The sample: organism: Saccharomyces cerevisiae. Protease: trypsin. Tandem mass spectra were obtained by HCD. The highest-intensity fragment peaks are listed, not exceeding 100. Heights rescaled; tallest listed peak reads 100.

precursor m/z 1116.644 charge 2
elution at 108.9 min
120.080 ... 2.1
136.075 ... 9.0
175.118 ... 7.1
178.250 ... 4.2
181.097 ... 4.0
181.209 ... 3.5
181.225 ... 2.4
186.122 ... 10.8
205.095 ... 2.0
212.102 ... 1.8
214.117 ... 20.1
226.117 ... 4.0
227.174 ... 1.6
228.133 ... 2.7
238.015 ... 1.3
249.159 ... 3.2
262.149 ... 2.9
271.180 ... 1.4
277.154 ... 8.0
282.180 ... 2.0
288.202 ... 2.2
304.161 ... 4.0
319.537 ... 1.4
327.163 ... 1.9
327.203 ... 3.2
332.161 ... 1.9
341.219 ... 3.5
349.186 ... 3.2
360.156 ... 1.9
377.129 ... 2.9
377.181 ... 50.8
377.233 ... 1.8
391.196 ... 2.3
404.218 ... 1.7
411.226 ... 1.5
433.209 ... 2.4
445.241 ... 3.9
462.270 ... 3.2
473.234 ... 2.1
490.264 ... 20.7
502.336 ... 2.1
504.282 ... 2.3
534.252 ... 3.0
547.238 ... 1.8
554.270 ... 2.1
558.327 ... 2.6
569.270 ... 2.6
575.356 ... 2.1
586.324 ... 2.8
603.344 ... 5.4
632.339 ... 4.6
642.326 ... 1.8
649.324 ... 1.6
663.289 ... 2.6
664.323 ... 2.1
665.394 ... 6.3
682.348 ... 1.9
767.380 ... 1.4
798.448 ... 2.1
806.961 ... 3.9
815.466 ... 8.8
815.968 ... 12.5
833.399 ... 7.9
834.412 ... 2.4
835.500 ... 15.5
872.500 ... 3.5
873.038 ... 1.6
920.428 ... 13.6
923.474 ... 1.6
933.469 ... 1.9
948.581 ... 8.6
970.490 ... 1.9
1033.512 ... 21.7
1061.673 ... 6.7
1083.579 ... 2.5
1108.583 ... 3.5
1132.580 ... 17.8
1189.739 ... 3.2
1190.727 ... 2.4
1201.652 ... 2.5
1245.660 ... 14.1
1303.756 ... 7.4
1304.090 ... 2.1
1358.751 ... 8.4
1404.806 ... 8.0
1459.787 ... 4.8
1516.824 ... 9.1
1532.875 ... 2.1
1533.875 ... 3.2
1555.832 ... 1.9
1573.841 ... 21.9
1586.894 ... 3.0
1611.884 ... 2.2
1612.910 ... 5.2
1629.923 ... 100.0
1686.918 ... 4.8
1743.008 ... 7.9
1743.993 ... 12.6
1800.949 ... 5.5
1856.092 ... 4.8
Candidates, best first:
#1 NVYLLPQTNQLLGLYTIIR, 99%
Mods: none
Elemental formula: C104H170N26O28
Calculated mass: 2231.2678 Da
Cleavages seen: 14 of 18
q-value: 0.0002
Order taken from the database: N1-V2, N9-Q10, G13-L14, T16-I17
Assignments: 136.075 imm Y; 175.118 y1+; 186.122 a2+; 214.117 b2+; 226.117 internal PQ; 227.174 internal LL; 249.159 internal YL-CO; 277.154 internal YL; 288.202 y2+; 327.163 internal PQT; 349.186 a3+; 360.156 b3-NH3+; 377.181 b3+; 462.270 a4+; 473.234 b4-NH3+; 490.264 b4+; 502.336 y4+; 575.356 a5+; 586.324 b5-NH3+; 603.344 b5+; 665.394 y5+; 682.348 internal PQTNQL; 806.961 y14-NH3++; 815.466 y14++; 815.968 y14++ iso1; 835.500 y7+; 948.581 y8+; 1061.673 y9+; 1303.756 y11+; 1404.806 y12+; 1532.875 y13+; 1533.875 y13+ iso1; 1612.910 y14-NH3+; 1629.923 y14+; 1743.008 y15+; 1856.092 y16+
Probably mixed in: FGVEGGLGGTLLVLSGIETEER [z=2] - 205.095 b2+; 304.161 y2+; 433.209 b4+; 534.252 y4+; 663.289 y5+; 833.399 y7+; 920.428 y8+; 1033.512 y9+; 1132.580 y10+; 1245.660 y11+; 1358.751 y12+; 1459.787 y13+; 1516.824 y14+; 1573.841 y15+; 1686.918 y16+